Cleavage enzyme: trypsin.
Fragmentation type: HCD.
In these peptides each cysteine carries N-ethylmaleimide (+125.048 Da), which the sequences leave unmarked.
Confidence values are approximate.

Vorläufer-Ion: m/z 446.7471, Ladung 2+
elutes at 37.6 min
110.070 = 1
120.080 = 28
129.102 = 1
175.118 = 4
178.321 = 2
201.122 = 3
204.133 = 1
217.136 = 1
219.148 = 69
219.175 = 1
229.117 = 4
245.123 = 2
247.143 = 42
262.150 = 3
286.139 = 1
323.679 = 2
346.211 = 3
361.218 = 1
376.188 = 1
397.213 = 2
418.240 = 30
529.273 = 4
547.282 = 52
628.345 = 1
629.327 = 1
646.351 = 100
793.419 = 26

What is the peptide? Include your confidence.
VFVEGVSR [0.99]

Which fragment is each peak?
- imm F, 120.080
- y1, 175.118
- VE-CO internal, 201.122
- a2, 219.148
- VE internal, 229.117
- y2-NH3, 245.123
- b2, 247.143
- y2, 262.150
- VEG internal, 286.139
- y6^2+, 323.679
- b3, 346.211
- y3, 361.218
- FVE internal, 376.188
- y7^2+, 397.213
- y4, 418.240
- y5-H2O, 529.273
- y5, 547.282
- y6-H2O, 628.345
- y6-NH3, 629.327
- y6, 646.351
- y7, 793.419

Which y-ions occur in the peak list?
y1, y2, y3, y4, y5, y6 and y7.